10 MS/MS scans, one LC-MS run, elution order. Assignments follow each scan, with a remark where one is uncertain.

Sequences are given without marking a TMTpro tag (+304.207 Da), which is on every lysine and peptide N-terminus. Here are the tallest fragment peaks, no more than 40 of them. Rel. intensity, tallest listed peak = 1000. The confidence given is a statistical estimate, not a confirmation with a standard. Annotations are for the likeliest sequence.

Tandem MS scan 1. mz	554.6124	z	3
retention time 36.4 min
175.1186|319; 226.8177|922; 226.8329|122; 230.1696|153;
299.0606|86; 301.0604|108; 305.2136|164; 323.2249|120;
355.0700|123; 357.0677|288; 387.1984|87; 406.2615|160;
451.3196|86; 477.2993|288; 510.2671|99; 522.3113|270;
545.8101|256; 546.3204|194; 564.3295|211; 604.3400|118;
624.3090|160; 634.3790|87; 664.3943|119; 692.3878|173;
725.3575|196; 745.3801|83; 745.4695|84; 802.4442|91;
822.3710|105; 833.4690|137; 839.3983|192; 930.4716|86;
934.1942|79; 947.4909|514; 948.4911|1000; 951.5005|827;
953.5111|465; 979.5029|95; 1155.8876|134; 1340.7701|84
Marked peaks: [(175.1186, "y1"), (305.2136, "cleaved tag"), (406.2615, "b1"), (477.2993, "b2"), (510.2671, "y4"), (546.3204, "b3-H2O"), (564.3295, "b3"), (624.3090, "y5"), (664.3943, "a4"), (692.3878, "b4"), (725.3575, "y6"), (822.3710, "y7-NH3"), (839.3983, "y7")]
Proposed peptide: TASQMNTNATYR (99%)
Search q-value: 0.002
Protein's organism: Bdellovibrio bacteriovorus

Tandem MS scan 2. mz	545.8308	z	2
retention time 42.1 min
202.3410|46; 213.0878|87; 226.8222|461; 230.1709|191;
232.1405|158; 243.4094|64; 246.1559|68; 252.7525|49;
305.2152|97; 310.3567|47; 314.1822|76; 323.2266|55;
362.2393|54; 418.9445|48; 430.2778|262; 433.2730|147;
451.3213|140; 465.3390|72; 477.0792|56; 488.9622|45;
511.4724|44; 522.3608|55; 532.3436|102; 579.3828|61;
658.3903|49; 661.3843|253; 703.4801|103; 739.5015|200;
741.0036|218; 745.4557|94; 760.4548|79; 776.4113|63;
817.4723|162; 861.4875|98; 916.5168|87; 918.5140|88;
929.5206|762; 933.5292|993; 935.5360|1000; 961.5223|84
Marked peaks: [(305.2152, "cleaved tag"), (314.1822, "y3-NH3"), (430.2778, "y4"), (433.2730, "b1"), (532.3436, "b2"), (658.3903, "y6"), (661.3843, "b3"), (760.4548, "b4"), (817.4723, "b5")]
Proposed peptide: QVEVGVR (75%)

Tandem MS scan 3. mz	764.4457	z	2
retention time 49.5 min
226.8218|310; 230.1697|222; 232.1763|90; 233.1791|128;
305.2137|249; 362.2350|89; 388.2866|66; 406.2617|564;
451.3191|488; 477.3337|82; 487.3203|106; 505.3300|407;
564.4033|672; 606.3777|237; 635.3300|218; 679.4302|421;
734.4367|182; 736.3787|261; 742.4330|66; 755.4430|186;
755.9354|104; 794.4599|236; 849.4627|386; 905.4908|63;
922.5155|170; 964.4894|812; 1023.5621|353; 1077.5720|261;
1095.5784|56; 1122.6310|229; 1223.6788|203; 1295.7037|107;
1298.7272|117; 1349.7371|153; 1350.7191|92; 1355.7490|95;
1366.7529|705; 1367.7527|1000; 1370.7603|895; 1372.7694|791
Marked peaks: [(305.2137, "cleaved tag"), (406.2617, "b1"), (451.3191, "y1"), (564.4033, "y2"), (606.3777, "b3"), (679.4302, "y3"), (755.4430, "p-H2O^2"), (755.9354, "p-NH3^2"), (849.4627, "b5"), (905.4908, "y5-NH3"), (922.5155, "y5"), (964.4894, "b6"), (1077.5720, "b7"), (1122.6310, "y7")]
Proposed peptide: TLSENDLK (75%)

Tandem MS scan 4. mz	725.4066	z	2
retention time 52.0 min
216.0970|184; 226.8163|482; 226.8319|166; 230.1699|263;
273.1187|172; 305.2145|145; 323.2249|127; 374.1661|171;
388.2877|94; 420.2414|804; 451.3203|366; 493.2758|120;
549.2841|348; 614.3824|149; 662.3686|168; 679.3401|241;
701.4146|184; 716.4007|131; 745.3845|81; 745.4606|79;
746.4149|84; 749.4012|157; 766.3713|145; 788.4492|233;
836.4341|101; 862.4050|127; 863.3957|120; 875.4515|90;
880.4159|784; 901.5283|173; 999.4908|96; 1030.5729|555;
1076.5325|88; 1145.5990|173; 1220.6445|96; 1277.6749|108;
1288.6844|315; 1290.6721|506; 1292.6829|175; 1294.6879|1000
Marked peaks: [(305.2145, "cleaved tag"), (420.2414, "b1"), (451.3203, "y1"), (614.3824, "y2"), (701.4146, "y3"), (716.4007, "p-H2O^2"), (749.4012, "b4"), (836.4341, "b5"), (999.4908, "b6"), (1030.5729, "y6")]
Proposed peptide: DISESYK (35%); alternatively DIESSYK (15%)

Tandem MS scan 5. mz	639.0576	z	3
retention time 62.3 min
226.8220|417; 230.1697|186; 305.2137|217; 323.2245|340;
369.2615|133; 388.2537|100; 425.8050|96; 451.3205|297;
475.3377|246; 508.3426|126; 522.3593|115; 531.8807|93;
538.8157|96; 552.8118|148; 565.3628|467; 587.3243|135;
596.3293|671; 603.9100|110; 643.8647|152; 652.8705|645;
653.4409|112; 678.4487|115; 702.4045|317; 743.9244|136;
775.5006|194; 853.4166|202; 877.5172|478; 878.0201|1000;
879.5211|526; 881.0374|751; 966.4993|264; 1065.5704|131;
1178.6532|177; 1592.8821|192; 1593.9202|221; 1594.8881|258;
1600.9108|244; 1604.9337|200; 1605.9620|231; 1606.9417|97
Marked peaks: [(305.2137, "cleaved tag"), (369.2615, "b1^2"), (425.8050, "b2^2"), (475.3377, "b3^2"), (531.8807, "b4^2"), (603.9100, "b6^2"), (653.4409, "b7^2"), (853.4166, "y8"), (966.4993, "y9"), (1065.5704, "y10"), (1178.6532, "y11")]
Proposed peptide: KLVISGVYSNAR (90%)
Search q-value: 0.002
Protein's organism: Bdellovibrio bacteriovorus

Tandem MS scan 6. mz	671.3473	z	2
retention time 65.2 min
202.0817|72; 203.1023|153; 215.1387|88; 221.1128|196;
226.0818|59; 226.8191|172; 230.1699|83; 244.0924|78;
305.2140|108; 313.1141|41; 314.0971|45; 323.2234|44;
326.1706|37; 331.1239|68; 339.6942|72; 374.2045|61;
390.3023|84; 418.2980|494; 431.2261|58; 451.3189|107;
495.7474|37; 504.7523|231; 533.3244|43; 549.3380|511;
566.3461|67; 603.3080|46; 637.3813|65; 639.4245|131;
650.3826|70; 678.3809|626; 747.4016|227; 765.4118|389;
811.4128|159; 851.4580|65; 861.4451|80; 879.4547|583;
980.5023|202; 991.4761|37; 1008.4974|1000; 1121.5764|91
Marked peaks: [(202.0817, "SN internal"), (203.1023, "y2-H2O"), (215.1387, "LT internal"), (221.1128, "y2"), (226.0818, "NE-H2O internal"), (244.0924, "NE internal"), (305.2140, "cleaved tag"), (313.1141, "ESN-H2O internal"), (331.1239, "ESN internal"), (390.3023, "a1"), (418.2980, "b1"), (549.3380, "b2"), (650.3826, "a3"), (678.3809, "b3"), (747.4016, "b4-H2O"), (765.4118, "b4"), (851.4580, "a5"), (861.4451, "b5-H2O"), (879.4547, "b5"), (980.5023, "a6"), (991.4761, "b6-NH3"), (1008.4974, "b6"), (1121.5764, "b7")]
Proposed peptide: LMESNELTT (98%)
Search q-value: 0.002

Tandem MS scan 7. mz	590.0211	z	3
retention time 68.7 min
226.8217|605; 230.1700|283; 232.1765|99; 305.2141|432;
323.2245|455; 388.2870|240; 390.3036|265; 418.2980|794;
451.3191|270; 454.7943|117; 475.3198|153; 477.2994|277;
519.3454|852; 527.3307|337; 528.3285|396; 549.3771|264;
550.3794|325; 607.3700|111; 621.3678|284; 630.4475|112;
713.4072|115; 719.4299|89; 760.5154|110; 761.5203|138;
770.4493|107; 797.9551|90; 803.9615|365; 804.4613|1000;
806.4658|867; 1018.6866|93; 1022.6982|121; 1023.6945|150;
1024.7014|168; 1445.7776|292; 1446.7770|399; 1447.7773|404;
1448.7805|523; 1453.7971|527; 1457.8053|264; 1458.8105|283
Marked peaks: [(305.2141, "cleaved tag"), (454.7943, "b3^2"), (527.3307, "y5"), (528.3285, "b4^2"), (621.3678, "b5^2"), (713.4072, "y6"), (719.4299, "b7^2")]
Proposed peptide: GNKFWPVVGR (70%)

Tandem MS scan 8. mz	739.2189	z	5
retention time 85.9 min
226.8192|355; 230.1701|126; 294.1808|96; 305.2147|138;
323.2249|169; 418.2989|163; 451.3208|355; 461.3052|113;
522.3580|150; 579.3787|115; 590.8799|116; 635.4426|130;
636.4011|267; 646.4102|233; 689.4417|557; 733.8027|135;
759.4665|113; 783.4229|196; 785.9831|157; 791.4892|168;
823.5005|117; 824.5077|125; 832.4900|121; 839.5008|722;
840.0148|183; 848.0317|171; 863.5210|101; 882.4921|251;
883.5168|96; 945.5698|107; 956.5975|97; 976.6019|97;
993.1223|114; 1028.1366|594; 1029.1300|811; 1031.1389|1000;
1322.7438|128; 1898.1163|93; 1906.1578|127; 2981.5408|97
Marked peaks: no ion series assigned
Proposed peptide: unassigned

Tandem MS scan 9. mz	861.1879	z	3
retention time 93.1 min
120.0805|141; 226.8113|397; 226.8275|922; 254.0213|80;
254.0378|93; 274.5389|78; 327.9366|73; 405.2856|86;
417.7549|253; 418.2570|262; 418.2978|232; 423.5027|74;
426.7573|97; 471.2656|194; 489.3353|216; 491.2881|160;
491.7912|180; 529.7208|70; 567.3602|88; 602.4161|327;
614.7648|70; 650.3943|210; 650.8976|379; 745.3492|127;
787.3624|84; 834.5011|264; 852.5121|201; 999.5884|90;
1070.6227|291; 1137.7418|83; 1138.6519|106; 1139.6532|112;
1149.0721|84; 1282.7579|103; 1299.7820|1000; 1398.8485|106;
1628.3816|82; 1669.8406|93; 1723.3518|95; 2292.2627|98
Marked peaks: [(120.0805, "immonium F"), (418.2978, "b1"), (471.2656, "y4"), (489.3353, "b2"), (602.4161, "b3"), (650.3943, "y8^2"), (834.5011, "b5-H2O"), (852.5121, "b5"), (999.5884, "b6"), (1070.6227, "b7"), (1282.7579, "b9"), (1299.7820, "y8"), (1398.8485, "y9")]
Proposed peptide: IALYSFALVPWIKPAQR (99%)
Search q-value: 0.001
Protein's organism: Bdellovibrio bacteriovorus

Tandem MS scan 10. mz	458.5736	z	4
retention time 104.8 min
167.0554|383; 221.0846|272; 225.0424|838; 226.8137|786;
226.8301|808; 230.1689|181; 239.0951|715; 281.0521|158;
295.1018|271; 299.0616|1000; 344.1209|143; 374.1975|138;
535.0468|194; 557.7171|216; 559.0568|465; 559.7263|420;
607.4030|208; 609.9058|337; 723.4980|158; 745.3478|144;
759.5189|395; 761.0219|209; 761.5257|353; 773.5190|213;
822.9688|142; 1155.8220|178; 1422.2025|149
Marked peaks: no ion series assigned
Proposed peptide: unassigned

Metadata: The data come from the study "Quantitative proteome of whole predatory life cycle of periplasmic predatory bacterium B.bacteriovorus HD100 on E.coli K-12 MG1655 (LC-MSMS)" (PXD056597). Species of origin: Bdellovibrio bacteriovorus HD100. Recorded for this sample: strain: HD100 and K-12 MG1655; material: cell pellet; genotype: wild type; medium: Ca/HEPES buffer. Protease for the digest: trypsin. Acquired on Orbitrap Fusion Lumos.